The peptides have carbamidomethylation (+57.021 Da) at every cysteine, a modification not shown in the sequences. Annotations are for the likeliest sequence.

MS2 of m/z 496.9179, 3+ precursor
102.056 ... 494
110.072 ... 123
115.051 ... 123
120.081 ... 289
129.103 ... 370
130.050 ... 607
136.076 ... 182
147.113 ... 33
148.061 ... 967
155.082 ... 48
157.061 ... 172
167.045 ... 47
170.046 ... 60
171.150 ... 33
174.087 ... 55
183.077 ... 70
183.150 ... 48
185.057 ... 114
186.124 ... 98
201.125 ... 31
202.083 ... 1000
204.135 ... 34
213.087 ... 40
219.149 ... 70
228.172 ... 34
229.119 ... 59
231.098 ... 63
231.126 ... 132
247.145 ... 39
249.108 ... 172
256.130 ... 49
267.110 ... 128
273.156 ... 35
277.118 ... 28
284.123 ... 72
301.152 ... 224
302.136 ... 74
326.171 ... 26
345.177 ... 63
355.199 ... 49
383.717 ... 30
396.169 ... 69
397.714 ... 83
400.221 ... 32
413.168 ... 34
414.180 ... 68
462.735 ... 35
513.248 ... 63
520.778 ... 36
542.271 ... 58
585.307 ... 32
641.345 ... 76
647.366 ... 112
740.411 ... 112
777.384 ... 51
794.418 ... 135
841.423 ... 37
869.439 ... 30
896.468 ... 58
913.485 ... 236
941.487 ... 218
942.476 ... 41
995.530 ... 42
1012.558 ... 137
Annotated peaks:
  148.06 y1
  249.11 y2
  202.08 b2
  301.15 b3
  400.22 b4
  794.42 b7
  397.71 b7++
  941.49 b8
  520.78 b9++
  585.31 b10++
  130.05 y1-H2O
  231.10 y2-H2O
  302.14 y3-H2O
  185.06 b2-NH3
  284.12 b3-NH3
  647.37 b6-H2O
  462.74 b8-NH3++
  174.09 a2
  273.16 a3
  201.13 int VE-CO
  219.15 int FV-CO
  228.17 int VK
  229.12 int VE
  247.15 int FV
  267.11 int HE
  277.12 int EF
  396.17 int HEF-H2O
  414.18 int HEF
  513.25 int HEFV
  542.27 int KHEF
  102.06 E immonium
  110.07 H immonium
  120.08 F immonium
Match: SNVVKHEFVEATE - 0.99
PTMs: none
Theoretical neutral mass: 1487.7256 Da
Precursor error: +4.2 ppm
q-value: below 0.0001
Precursor neutral mass: 1487.732 Da
Stretches of unproven order: S1-N2, K5-E7

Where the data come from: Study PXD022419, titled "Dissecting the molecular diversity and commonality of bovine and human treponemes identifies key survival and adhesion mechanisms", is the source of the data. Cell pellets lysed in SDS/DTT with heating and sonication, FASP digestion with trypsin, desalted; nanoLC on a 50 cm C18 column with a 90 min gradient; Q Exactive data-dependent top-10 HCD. The protease used was trypsin. Mass spectrometer: Q Exactive.